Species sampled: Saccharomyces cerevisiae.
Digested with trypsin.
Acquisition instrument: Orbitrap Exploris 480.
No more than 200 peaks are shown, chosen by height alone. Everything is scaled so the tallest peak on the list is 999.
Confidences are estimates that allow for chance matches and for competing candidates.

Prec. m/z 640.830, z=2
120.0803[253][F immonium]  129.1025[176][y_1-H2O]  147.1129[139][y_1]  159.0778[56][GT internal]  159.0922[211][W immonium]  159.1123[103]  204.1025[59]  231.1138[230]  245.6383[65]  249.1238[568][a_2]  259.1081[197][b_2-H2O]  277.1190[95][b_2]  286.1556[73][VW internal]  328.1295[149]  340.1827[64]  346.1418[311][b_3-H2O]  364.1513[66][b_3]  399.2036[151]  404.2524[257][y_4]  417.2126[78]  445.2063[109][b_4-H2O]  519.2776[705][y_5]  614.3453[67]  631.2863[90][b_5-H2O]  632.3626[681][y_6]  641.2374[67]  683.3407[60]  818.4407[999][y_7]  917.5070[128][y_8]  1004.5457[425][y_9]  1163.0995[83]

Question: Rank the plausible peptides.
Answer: EFSVWLN[Deamidated]GTVK
Est. probability: 99%